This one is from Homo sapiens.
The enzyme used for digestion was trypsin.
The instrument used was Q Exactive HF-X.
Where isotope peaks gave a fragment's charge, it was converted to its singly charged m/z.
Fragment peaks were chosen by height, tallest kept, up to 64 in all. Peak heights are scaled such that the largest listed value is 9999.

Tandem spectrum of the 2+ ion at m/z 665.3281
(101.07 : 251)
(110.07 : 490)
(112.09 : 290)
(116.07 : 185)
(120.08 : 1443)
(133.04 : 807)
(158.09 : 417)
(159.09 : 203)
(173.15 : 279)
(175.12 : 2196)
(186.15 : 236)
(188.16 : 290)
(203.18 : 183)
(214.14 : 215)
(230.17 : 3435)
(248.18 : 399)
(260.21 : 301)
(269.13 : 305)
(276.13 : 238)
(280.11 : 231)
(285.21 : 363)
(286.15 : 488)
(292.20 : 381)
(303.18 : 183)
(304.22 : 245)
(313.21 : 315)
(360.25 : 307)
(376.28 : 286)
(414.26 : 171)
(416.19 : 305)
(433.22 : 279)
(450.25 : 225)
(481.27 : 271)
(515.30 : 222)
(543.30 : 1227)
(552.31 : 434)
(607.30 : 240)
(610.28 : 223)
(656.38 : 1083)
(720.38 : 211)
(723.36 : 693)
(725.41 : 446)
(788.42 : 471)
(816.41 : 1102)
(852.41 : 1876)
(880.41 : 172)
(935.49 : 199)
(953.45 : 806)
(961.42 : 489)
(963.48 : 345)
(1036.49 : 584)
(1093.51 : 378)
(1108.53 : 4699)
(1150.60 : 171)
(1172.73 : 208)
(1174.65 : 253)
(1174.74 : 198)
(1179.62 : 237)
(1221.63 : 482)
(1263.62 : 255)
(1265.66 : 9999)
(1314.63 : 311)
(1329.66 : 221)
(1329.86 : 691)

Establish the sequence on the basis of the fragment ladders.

Precursor m/z 665.3281, charge 2+, neutral mass 1328.642 Da.

y series (read from the C-terminus; start 19.018, water plus a proton):
y1 175.12: +156.10 = R
y2 303.18: +128.06 = Q
y3 450.25: +147.07 = F
y4 610.28: +160.03 = C(+57.02)
y5 723.36: +113.08 = L/I
y6 852.41: +129.05 = E
y7 953.45: +101.04 = T
Beyond the last y ion, up to the whole peptide (MH+): 376.20 = M(+15.99) with the terminal +229.16

b ladder (N-terminus first), start = proton (1.007):
b(n) 607.30: +606.29 = a gap of unknown composition
b(n) 720.38: +113.08 = L/I
b(n) 880.41: +160.03 = C(+57.02)
Gap from the last b ion to MH+ - H2O: 431.23 = a gap of unknown composition

The peptide matched here is [+229.1629]-M[+15.9949]TELC[+57.0215]FQR; its mass is calculated as 1328.642 Da. The masses do not tell L from I, so that choice is not read from the ladders.

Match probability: 99%
Marked peaks: {"101.07": "Q immonium", "112.09": "R-NH3 immonium", "120.08": "F immonium", "133.04": "C(cam) immonium", "158.09": "y_1-NH3", "175.12": "y_1", "230.17": "tag ion", "286.15": "y_2-NH3", "303.18": "y_2", "414.26": "b_2-CH4SO", "433.22": "y_3-NH3", "450.25": "y_3", "543.30": "b_3-CH4SO", "607.30": "b_3", "610.28": "y_4", "656.38": "b_4-CH4SO", "720.38": "b_4", "723.36": "y_5", "816.41": "b_5-CH4SO", "852.41": "y_6", "880.41": "b_5", "953.45": "y_7", "963.48": "b_6-CH4SO", "1329.66": "parent"}